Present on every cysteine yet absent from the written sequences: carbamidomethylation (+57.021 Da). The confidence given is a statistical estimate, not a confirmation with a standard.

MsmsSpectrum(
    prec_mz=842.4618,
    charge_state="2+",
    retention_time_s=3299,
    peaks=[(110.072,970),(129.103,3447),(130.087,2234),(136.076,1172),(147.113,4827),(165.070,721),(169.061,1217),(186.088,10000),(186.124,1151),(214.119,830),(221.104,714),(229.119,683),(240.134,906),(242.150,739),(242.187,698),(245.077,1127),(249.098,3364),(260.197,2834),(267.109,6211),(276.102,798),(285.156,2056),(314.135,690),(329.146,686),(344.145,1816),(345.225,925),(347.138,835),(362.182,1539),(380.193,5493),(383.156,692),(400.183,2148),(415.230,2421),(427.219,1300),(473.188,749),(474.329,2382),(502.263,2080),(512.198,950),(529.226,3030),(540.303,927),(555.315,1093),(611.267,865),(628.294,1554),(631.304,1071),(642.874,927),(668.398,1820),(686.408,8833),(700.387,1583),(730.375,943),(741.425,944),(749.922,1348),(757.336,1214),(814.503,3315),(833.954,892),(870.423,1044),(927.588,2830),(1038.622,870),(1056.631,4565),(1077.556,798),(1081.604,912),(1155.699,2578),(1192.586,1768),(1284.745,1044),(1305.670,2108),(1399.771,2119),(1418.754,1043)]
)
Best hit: ANVDEVELKPDTLIK
Conf.: confident, 99%
Modifications: none; Calculated mass: 1682.9091 Da; Organism: Homo sapiens; Stretches of unproven order: A1-N2, P10-D11, T12-L13
Annotated peaks: b_2 186.088, y_6 686.408, y_1 147.113, y_9 1056.631, y_1-H2O 129.103, y_7 814.503, b_5 529.226, y_2 260.197, y_8 927.588, y_10 1155.699, y_4 474.329, y_1-NH3 130.087, b_4 400.183, y_12 1399.771, b_3 285.156, y_6-H2O 668.398, internal-VDE 344.145, b_11-H2O 1192.586, y_12²⁺ 700.387, b_6 628.294, y_13²⁺ 749.922, internal-PDTL 427.219, b_2-NH3 169.061, b_7 757.336, internal-NV-CO 186.124, internal-DE 245.077, b_8 870.423, y_11 1284.745, b_5-NH3 512.198, y_11²⁺ 642.874, internal-PDTLI 540.303, precursor-NH3²⁺ 833.954, y_9-H2O 1038.622, b_6-NH3 611.267, internal-NV 214.119, b_10-H2O 1077.556, internal-DEVE 473.188, y_2-H2O 242.187, b_4-NH3 383.156, internal-PDT 314.135, internal-NVD 329.146, internal-EV 229.119

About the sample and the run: The origin of the sample is Homo sapiens. Conditions of this sample: material: bladder tissue; method: LC-MS/MS, Q Exactive HF. Fragmentation mode: HCD.